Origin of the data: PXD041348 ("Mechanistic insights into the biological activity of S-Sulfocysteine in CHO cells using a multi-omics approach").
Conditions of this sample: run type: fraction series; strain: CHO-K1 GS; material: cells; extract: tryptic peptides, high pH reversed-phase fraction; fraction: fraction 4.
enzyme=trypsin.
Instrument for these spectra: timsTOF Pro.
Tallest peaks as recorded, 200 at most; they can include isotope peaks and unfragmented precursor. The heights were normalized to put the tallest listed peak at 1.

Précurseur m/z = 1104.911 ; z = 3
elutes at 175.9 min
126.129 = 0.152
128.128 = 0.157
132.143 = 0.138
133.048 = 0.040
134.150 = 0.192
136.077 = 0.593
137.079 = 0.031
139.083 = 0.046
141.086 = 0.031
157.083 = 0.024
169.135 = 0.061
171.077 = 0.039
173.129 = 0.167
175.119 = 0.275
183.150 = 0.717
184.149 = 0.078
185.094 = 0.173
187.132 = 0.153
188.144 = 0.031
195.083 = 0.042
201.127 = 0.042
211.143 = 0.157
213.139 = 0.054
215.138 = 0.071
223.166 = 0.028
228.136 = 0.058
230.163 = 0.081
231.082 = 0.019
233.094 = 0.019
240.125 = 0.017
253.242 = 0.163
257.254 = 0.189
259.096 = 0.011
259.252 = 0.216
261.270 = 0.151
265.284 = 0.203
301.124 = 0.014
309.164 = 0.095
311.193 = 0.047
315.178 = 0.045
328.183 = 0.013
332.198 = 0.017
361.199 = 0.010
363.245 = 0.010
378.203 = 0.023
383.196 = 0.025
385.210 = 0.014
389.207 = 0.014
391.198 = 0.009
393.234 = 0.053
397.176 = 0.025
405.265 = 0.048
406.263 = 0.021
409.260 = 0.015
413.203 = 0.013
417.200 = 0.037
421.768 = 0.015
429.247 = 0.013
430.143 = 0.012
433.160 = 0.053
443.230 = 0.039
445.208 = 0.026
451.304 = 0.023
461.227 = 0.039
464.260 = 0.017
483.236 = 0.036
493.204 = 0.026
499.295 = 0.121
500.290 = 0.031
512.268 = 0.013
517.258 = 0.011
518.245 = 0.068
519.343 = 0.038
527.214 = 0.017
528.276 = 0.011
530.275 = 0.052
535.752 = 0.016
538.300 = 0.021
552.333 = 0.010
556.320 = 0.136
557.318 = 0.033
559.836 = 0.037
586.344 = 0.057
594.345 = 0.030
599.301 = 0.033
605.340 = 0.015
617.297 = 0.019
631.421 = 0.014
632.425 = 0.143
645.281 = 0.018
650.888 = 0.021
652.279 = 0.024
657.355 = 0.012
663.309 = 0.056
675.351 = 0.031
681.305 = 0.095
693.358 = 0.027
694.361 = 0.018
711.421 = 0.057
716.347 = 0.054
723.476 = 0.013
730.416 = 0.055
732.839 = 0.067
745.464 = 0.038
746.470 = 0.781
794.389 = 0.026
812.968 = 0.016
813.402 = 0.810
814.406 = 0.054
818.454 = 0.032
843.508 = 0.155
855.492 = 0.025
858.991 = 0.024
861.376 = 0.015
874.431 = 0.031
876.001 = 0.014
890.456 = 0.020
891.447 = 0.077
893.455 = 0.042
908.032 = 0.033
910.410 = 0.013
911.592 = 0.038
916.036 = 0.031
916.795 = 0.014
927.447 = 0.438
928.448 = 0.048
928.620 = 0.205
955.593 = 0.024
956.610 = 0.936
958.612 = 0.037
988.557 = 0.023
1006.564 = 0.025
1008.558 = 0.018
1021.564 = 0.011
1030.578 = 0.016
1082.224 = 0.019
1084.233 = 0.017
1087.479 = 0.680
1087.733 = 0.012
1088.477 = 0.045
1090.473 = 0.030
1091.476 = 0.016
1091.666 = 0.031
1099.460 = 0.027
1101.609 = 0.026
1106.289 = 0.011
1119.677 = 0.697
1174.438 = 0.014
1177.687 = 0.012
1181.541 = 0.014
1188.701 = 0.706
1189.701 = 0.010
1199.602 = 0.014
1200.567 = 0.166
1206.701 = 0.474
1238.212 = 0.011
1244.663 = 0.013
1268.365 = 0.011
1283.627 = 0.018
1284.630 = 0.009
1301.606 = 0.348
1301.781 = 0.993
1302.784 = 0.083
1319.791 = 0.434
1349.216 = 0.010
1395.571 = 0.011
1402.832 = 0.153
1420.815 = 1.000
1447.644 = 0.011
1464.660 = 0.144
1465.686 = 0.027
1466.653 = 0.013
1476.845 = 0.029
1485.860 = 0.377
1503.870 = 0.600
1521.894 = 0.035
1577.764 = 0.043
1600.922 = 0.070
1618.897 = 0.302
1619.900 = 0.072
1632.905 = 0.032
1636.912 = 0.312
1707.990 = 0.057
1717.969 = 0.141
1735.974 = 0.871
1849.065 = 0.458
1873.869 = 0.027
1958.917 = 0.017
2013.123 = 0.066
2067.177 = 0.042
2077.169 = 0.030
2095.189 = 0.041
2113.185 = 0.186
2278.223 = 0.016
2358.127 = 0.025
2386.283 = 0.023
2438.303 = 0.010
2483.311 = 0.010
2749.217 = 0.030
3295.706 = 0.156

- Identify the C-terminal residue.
  It is arginine (R).

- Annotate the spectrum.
  m/z 175.119: y1+ +R
m/z 499.295: y4+ +PVQ
m/z 556.320: y5+ +G
m/z 716.347: y6+ +C[+57.0215]
m/z 813.402: y7+ +P
m/z 927.447: y8+ +N
m/z 1087.479: y9+ +C[+57.0215]
m/z 1200.567: y10+ +I
m/z 1301.606: y11+ +T
m/z 1464.660: y12+ +Y
m/z 732.839: y12++
m/z 1577.764: y13+ +L
m/z 406.263: b1+ +[+304.2071]-T
m/z 519.343: b2+ +I
m/z 632.425: b3+ +L
m/z 746.470: b4+ +N
m/z 956.610: b6+ +PI
m/z 1119.677: b7+ +Y
m/z 1206.701: b8+ +S
m/z 1319.791: b9+ +I
m/z 1420.815: b10+ +T
m/z 1521.894: b11+ +T
m/z 1636.912: b12+ +D
m/z 1735.974: b13+ +V
m/z 1849.065: b14+ +L
m/z 2113.185: b16+ +YT
m/z 2386.283: b18+ +IC[+57.0215]
m/z 910.410: y8-NH3+
m/z 1447.644: y12-NH3+
m/z 1188.701: b8-H2O+
m/z 1301.781: b9-H2O+
m/z 1402.832: b10-H2O+
m/z 1503.870: b11-H2O+
m/z 1618.897: b12-H2O+
m/z 1717.969: b13-H2O+
m/z 2095.189: b16-H2O+
m/z 2483.311: b19-NH3+
m/z 928.620: a6+
m/z 1707.990: a13+
m/z 183.150: internal PI-CO
m/z 211.143: internal PI
m/z 215.138: internal IT
m/z 228.136: internal LN
m/z 378.203: internal LYT
m/z 417.200: internal TTDV
m/z 136.077: Y immonium
m/z 126.129: reporter ion
m/z 128.128: reporter ion
m/z 132.143: reporter ion
m/z 134.150: reporter ion
m/z 137.079: Y immonium M+1
m/z 557.318: y5+ M+1
m/z 814.406: y7+ M+1
m/z 928.448: y8+ M+1
m/z 1088.477: y9+ M+1
m/z 1189.701: b8-H2O+ M+1
m/z 1302.784: b9-H2O+ M+1
m/z 1619.900: b12-H2O+ M+1

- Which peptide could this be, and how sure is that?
  [+304.2071]-TILNPIYSITTDVLYTIC[+57.0215]NPC[+57.0215]GPVQR (0.99)

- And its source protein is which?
  Heterogeneous nuclear ribonucleoprotein L (Hnrnpl, A0A8C2L885), residues 196 to 221; number of other genes with the same peptide: 1.